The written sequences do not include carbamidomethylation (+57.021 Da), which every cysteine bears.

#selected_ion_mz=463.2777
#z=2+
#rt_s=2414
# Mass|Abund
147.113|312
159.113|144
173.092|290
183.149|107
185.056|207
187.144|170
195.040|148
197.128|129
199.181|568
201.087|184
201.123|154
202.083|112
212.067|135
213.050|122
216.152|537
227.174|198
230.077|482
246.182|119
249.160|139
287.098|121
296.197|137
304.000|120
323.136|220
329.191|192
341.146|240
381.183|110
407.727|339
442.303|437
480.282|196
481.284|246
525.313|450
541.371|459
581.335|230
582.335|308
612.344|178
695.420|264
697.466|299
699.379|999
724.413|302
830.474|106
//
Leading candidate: LLSSPVPGR (confident, 99%)
Modifications: none; Explained intensity: 29%; Backbone bonds with an ion: 4 of 8; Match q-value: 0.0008; Source protein: Integrin beta-2 (ITGB2, P32592); Protein positions: 652-660; Species: Bos taurus; Precursor neutral mass: 924.541 Da
Peak annotations:
- 699.379: y7
- 199.181: a2
- 525.313: y5
- 227.174: b2
- 480.282: b5-H2O
- 329.191: y3
- 612.344: y6
- 296.197: b3-H2O

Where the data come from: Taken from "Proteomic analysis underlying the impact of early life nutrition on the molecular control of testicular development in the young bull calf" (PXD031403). The sample derives from Bos taurus. Sample details: material: testes parenchyma. Proteolysis was carried out with trypsin. For these measurements the instrument was Q Exactive and fragmentation was done by HCD.